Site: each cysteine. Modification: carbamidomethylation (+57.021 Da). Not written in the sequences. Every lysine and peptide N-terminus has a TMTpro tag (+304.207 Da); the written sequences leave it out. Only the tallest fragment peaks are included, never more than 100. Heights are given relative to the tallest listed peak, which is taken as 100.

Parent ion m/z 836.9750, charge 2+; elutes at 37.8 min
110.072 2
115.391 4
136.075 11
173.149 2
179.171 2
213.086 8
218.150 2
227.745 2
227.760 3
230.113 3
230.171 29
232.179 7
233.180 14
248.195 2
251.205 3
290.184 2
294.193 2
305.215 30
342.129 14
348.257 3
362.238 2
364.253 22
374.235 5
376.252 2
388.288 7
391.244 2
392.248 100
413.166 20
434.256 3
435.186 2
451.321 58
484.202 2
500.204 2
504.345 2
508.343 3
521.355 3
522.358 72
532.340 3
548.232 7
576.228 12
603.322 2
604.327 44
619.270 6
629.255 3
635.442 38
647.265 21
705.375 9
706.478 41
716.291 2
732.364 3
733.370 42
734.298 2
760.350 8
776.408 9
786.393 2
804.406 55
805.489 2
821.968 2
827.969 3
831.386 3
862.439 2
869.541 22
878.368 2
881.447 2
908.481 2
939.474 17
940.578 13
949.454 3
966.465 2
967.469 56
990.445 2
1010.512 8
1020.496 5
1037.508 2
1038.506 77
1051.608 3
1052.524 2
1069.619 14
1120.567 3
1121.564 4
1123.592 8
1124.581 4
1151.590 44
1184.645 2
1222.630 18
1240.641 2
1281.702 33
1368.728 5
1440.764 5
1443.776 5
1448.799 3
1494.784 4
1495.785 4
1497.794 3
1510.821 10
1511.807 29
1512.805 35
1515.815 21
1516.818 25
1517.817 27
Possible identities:
1) SPDEAYAIAK: secure
Formula: C63[13C]14H123N13[15N]4O23; Explained intensity: 72%; Backbone bonds with an ion: 9 of 9; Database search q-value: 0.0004; Precursor neutral mass: 1671.935 Da; Order not shown by the fragments: none
Annotated peaks: 136.08 -> imm(Y) | 213.09 -> internal PD | 305.22 -> tag ion | 342.13 -> internal PDE | 364.25 -> a1+ | 392.25 -> b1+ | 413.17 -> internal PDEA | 435.19 -> internal EAYA | 451.32 -> y1+ | 504.35 -> y2-H2O+ | 522.36 -> y2+ | 576.23 -> internal PDEAY | 604.33 -> b3+ | 635.44 -> y3+ | 647.27 -> internal PDEAYA | 705.38 -> a4+ | 706.48 -> y4+ | 733.37 -> b4+ | 776.41 -> a5+ | 786.39 -> b5-H2O+ | 804.41 -> b5+ | 827.97 -> precursor-H2O++ | 869.54 -> y5+ | 939.47 -> a6+ | 940.58 -> y6+ | 949.45 -> b6-H2O+ | 967.47 -> b6+ | 1010.51 -> a7+ | 1020.50 -> b7-H2O+ | 1038.51 -> b7+ | 1051.61 -> y7-H2O+ | 1069.62 -> y7+ | 1123.59 -> a8+ | 1151.59 -> b8+ | 1184.65 -> y8+ | 1222.63 -> b9+ | 1281.70 -> y9+

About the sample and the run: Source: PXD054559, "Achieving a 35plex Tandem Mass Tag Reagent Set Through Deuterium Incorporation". The sample was obtained from Homo sapiens. Conditions of this sample: material: cells. Proteolysis was carried out with trypsin. The method of fragmentation was HCD.